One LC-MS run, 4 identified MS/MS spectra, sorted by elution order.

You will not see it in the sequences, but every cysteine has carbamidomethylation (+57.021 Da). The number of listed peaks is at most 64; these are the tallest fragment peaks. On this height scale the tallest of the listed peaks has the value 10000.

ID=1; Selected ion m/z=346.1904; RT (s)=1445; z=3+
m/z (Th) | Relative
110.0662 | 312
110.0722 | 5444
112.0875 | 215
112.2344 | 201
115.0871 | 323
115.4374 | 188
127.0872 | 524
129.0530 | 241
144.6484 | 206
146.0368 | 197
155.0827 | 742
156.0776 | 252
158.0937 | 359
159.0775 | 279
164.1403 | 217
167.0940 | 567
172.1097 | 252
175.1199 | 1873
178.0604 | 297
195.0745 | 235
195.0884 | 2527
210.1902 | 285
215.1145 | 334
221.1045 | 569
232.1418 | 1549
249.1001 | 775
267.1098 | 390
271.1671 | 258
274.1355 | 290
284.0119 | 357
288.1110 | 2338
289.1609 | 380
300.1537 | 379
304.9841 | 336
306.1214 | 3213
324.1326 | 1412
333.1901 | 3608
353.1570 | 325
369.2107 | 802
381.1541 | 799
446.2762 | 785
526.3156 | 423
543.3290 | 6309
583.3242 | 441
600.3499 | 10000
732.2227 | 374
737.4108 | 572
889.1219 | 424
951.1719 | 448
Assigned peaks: 175.1199 y1 +R, 232.1418 y2 +G, 333.1901 y3 +T, 446.2762 y4 +L, 543.3290 y5 +P, 600.3499 y6 +G, 737.4108 y7 +H, 369.2107 y7++, 300.1537 b3 +LGQ[+0.9840], 158.0937 y1-NH3, 215.1145 y2-NH3, 583.3242 y6-NH3, 127.0872 internal GP-CO, 155.0827 internal GP, 159.0775 internal TG, 167.0940 internal HG-CO, 195.0884 internal HG, 267.1098 internal Q[+0.9840]H, 324.1326 internal GQ[+0.9840]H, 381.1541 internal GQ[+0.9840]HG, 110.0722 Imm-H, 112.0875 Imm-R-NH3
Assignment: LGQ[+0.9840]HGPLTGR
Match confidence: 0.99
Other possibilities: none in contention
Modifications: deamidation on Q3 | Precursor mass error: +3.1 ppm | Bonds covered: 7 of 9 | Neutral mass: 1035.549 Da

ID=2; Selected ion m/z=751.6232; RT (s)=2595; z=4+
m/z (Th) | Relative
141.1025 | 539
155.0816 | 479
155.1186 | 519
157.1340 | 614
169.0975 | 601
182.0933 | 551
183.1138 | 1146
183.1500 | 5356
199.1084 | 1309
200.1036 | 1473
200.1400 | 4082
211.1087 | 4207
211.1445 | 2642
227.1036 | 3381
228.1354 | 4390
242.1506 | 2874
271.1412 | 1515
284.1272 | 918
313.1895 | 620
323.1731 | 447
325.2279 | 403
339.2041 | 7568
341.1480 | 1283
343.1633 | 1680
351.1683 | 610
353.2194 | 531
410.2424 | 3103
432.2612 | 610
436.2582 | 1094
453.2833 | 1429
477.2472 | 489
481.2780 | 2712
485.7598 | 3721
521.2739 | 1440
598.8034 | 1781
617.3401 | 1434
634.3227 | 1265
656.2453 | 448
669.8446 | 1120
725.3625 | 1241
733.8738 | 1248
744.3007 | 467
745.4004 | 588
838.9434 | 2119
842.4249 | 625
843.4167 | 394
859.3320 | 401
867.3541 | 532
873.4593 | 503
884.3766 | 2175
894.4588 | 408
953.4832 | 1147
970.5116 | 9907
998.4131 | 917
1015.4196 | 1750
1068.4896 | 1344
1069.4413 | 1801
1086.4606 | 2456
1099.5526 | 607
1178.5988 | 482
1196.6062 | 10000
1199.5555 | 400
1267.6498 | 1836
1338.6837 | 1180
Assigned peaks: 432.2612 y3 +REK, 617.3401 y5 +GQ, 745.4004 y6 +Q, 873.4593 y8 +GA, 970.5116 y9 +P, 485.7598 y9++, 1099.5526 y10 +E, 1196.6062 y11 +P, 598.8034 y11++, 1267.6498 y12 +A, 634.3227 y12++, 1338.6837 y13 +A, 669.8446 y13++, 733.8738 y14++ +Q, 838.9434 y16++ +PL, 228.1354 b2 +NL, 343.1633 b3 +D, 884.3766 b9, 1015.4196 b10 +M, 1086.4606 b11 +A, 953.4832 y9-NH3, 477.2472 y9-NH3++, 1178.5988 y11-H2O, 725.3625 y14-NH3++, 894.4588 y17-NH3++, 211.1087 b2-NH3, 867.3541 b9-NH3, 1069.4413 b11-NH3, 200.1400 a2, 141.1025 internal AP-CO, 155.0816 internal PG, 169.0975 internal AP, 183.1500 internal PL-CO, 199.1084 internal PE-CO, 200.1036 internal QA, 211.1445 internal PL, 227.1036 internal PE, 242.1506 internal LQ, 271.1412 internal QAA, 284.1272 internal EPG, 313.1895 internal ALQ, 339.2041 internal LQP, 341.1480 internal PEN, 410.2424 internal ALQP, 481.2780 internal PLQAA
Assignment: NLDPENGSGMALQPLQAAPEPGAQGQREK
Match confidence: 0.99
Other possibilities: none in contention
Modifications: none | Precursor mass error: +4.0 ppm | Bonds covered: 16 of 28 | Neutral mass: 3002.464 Da

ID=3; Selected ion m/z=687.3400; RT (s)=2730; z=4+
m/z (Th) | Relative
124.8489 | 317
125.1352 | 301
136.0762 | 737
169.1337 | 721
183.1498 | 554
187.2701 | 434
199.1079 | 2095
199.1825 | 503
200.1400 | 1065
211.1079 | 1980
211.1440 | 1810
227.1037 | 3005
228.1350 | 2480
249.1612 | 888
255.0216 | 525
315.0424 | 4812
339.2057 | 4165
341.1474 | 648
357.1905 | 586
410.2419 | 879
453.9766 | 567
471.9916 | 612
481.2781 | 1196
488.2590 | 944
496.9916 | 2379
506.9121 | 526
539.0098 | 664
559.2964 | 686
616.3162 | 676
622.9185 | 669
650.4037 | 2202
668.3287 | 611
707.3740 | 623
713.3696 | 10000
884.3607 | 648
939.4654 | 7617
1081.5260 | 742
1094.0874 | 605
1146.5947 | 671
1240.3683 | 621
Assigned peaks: 488.2590 y4, 559.2964 y5 +A, 616.3162 y6 +G, 713.3696 y7 +P, 357.1905 y7++, 939.4654 y9 +PE, 1081.5260 y11 +AA, 228.1350 b2 +NL, 211.1079 b2-NH3, 200.1400 a2, 183.1498 internal PL-CO, 199.1079 internal PE-CO, 211.1440 internal PL, 227.1037 internal PE, 339.2057 internal LQP, 341.1474 internal PEN, 410.2419 internal ALQP, 481.2781 internal PLQAA
Assignment: NLDPENGSGMALQPLQAAPEPGAQGQR
Match confidence: 0.90
Other possibilities: none in contention
Modifications: none | Precursor mass error: +6.1 ppm | Bonds covered: 7 of 26 | Neutral mass: 2745.331 Da

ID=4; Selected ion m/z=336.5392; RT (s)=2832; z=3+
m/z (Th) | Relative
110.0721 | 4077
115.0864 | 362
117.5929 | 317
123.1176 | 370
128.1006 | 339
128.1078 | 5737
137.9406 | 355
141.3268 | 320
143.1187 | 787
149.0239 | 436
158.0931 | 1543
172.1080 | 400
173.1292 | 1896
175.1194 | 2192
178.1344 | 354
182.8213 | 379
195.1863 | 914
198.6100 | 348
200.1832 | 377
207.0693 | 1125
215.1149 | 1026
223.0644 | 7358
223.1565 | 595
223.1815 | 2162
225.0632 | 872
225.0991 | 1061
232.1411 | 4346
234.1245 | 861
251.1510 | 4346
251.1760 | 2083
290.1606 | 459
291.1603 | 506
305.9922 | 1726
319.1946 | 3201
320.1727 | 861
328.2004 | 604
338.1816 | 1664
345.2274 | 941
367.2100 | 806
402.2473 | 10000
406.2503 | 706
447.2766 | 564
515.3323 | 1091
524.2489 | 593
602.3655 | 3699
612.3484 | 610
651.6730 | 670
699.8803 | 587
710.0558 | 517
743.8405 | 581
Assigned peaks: 175.1194 y1 +R, 232.1411 y2 +G, 345.2274 y3 +L, 402.2473 y4 +G, 515.3323 y5 +L, 602.3655 y6 +S, 406.2503 b3 +[+42.0106]-LLH, 158.0931 y1-NH3, 215.1149 y2-NH3, 328.2004 y3-NH3, 251.1760 b2-H2O, 128.1078 a1, 223.1565 internal LH-CO, 225.0991 internal HS, 251.1510 internal LH, 320.1727 internal LHS-H2O, 338.1816 internal LHS, 110.0721 Imm-H
Assignment: [+42.0106]-LLHSLGLGR
Match confidence: 0.99
Other possibilities: none in contention
Modifications: acetylation on the N-terminus | Precursor mass error: +3.4 ppm | Bonds covered: 6 of 8 | Neutral mass: 1006.596 Da

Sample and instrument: Sample source (organism): Homo sapiens. Peptides were generated by digestion with trypsin. Ion dissociation was performed by HCD.